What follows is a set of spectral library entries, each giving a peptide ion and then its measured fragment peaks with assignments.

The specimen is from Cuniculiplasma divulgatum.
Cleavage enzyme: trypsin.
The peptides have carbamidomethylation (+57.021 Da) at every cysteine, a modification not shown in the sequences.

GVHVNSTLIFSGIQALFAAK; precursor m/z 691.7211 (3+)
120.077 8
221.082 7
289.184 6 y3
416.036 7
436.254 10 y4
505.334 16
576.822 7 y11^2
578.315 9 b11^2
620.378 8 y6
686.049 8 p-17^3
695.339 9 b7
723.401 6
727.390 8 b14^2
731.355 11
748.431 19 y7
766.738 5
768.976 6
769.182 8
773.727 8
790.430 6 b8-18
808.434 23 b8
809.127 9
809.384 16
813.128 8
814.625 7
814.869 7
819.456 6 b16^2
830.731 6
912.791 6
918.542 15 y9
921.517 20 b9
927.078 6
964.032 8 b19^2
1005.572 20 y10
1068.585 9 b10
1152.645 12 y11
1400.482 6
1489.682 12
1626.225 7
2073.159 100 p
ID confidence: 0.99